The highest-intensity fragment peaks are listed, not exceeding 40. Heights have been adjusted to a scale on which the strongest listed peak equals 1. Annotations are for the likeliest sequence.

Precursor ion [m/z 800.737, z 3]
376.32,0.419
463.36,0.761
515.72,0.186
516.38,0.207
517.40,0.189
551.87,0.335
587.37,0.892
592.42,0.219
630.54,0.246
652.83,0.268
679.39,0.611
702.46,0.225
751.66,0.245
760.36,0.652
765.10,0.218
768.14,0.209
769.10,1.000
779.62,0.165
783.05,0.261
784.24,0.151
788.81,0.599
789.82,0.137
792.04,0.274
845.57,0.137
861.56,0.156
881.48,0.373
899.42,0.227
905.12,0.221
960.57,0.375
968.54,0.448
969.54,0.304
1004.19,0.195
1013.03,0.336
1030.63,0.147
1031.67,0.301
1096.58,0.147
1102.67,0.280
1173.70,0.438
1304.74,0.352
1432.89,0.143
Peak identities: 376.32 = y1 | 463.36 = y2 | 592.42 = y3 | 679.39 = y4 | 881.48 = y6 | 968.54 = y7 | 1096.58 = y8 | 630.54 = b4 | 845.57 = b6 | 1031.67 = b8 | 516.38 = b8²⁺ | 1102.67 = b9 | 551.87 = b9²⁺ | 1173.70 = b10 | 587.37 = b10²⁺ | 1304.74 = b11 | 652.83 = b11²⁺ | 1432.89 = b12 | 760.36 = b13²⁺ | 861.56 = b15²⁺ | 905.12 = b16²⁺ | 1013.03 = b18²⁺ | 751.66 = b13-H2O²⁺ | 960.57 = b17-H2O²⁺ | 1004.19 = b18-H2O²⁺
Peptide candidates:
1) [+229.1629]-STVLTNGEAAMQSSN[+0.9840]SESK[+229.1629], high, 98%
Modifications: a TMT 6/10/11-plex tag on the N-terminus, deamidation on N15 and a TMT 6/10/11-plex tag on K19; Molecular formula: C92[13C]8H168N24[15N]2O39S; Intensity explained: 67%; Backbone bonds with an ion: 12 of 18; Species: Homo sapiens; Order taken from the database: S1-L4, T5-N6, G7-E8, S14-N15

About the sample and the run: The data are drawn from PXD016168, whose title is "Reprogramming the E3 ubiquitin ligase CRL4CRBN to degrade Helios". The specimen is from Homo sapiens. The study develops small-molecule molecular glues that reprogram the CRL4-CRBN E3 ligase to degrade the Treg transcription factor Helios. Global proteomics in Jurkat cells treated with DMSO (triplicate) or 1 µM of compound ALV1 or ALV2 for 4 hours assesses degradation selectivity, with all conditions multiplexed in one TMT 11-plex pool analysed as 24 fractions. Recorded for this sample: run type: fraction series; strain: Jurkat; material: cells; health: T-cell acute lymphoblastic leukemia cell line; time: 4 hours; tmt channels: vehicle (DMSO) x3, ALV1 1 µM, ALV2 1 µM; fraction: 15. The protease used was trypsin. Fragmentation was carried out by CID, with Orbitrap Fusion Lumos as the instrument. Expect fragment mass errors of up to 0.5 m/z.